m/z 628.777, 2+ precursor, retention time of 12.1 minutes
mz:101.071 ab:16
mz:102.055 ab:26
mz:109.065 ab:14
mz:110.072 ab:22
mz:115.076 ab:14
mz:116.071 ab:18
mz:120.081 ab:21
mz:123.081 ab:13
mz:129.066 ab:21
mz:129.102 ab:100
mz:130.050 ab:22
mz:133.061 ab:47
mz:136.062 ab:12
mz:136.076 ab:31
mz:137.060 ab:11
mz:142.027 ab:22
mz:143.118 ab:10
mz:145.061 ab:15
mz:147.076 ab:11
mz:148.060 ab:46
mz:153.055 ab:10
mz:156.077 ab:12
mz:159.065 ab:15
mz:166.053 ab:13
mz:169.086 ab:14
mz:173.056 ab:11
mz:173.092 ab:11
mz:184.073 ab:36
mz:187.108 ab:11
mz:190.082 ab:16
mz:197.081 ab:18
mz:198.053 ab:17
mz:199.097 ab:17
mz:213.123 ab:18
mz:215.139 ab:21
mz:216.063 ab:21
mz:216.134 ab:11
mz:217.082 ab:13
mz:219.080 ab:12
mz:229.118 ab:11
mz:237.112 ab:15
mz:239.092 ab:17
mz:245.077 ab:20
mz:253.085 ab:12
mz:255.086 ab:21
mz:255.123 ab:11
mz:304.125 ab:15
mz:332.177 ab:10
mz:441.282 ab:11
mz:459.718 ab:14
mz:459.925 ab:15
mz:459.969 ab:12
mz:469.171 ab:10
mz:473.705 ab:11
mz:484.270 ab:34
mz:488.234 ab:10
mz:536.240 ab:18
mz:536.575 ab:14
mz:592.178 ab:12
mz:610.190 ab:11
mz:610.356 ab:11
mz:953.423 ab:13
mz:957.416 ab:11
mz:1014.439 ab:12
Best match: AGGGGGGGRYYGGGN
Confidence: confident
Chemical formula: C51H73N19O19 | Bonds covered: 6 of 14 | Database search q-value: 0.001 | Protein: Heterogeneous nuclear ribonucleoprotein L (Hnrnpl, Q8R081) | Protein positions: 38-52 | Measured neutral mass: 1255.539 Da | Order not shown by the fragments: A1-G2, G6-Y11
Ions assigned:
mz:101.071 ab:16 "a2"
mz:102.055 ab:26 "?"
mz:109.065 ab:14 "?"
mz:110.072 ab:22 "?"
mz:115.076 ab:14 "?"
mz:116.071 ab:18 "?"
mz:120.081 ab:21 "?"
mz:123.081 ab:13 "?"
mz:129.066 ab:21 "b2"
mz:129.102 ab:100 "?"
mz:130.050 ab:22 "?"
mz:133.061 ab:47 "y1"
mz:136.062 ab:12 "?"
mz:136.076 ab:31 "immonium Y"
mz:137.060 ab:11 "?"
mz:142.027 ab:22 "?"
mz:143.118 ab:10 "?"
mz:145.061 ab:15 "?"
mz:147.076 ab:11 "?"
mz:148.060 ab:46 "?"
mz:153.055 ab:10 "?"
mz:156.077 ab:12 "?"
mz:159.065 ab:15 "?"
mz:166.053 ab:13 "?"
mz:169.086 ab:14 "?"
mz:173.056 ab:11 "y2-NH3"
mz:173.092 ab:11 "?"
mz:184.073 ab:36 "?"
mz:187.108 ab:11 "?"
mz:190.082 ab:16 "y2"
mz:197.081 ab:18 "?"
mz:198.053 ab:17 "?"
mz:199.097 ab:17 "?"
mz:213.123 ab:18 "?"
mz:215.139 ab:21 "?"
mz:216.063 ab:21 "?"
mz:216.134 ab:11 "?"
mz:217.082 ab:13 "?"
mz:219.080 ab:12 "?"
mz:229.118 ab:11 "?"
mz:237.112 ab:15 "?"
mz:239.092 ab:17 "?"
mz:245.077 ab:20 "?"
mz:253.085 ab:12 "?"
mz:255.086 ab:21 "?"
mz:255.123 ab:11 "?"
mz:304.125 ab:15 "y4"
mz:332.177 ab:10 "?"
mz:441.282 ab:11 "?"
mz:459.718 ab:14 "?"
mz:459.925 ab:15 "?"
mz:459.969 ab:12 "?"
mz:469.171 ab:10 "?"
mz:473.705 ab:11 "?"
mz:484.270 ab:34 "?"
mz:488.234 ab:10 "?"
mz:536.240 ab:18 "?"
mz:536.575 ab:14 "?"
mz:592.178 ab:12 "?"
mz:610.190 ab:11 "?"
mz:610.356 ab:11 "?"
mz:953.423 ab:13 "b11"
mz:957.416 ab:11 "y10"
mz:1014.439 ab:12 "y11"

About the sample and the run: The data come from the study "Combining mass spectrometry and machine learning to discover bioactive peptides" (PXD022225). Origin (species): Mus musculus. Peptidome map of seven metabolically active mouse tissues (liver, muscle, ileum, brain, pancreas, epididymal and subcutaneous fat) from four diabetes-research mouse groups: leptin receptor-deficient db/db versus db/+ on C57BL/KS, and C57BL/6J on low-fat versus high-fat diet, with 12 animals per group. The data were used to train a machine learning model that ranks candidate bioactive peptides, some of which were then tested for function. Undigested sample; no protease applied. The method of fragmentation was HCD.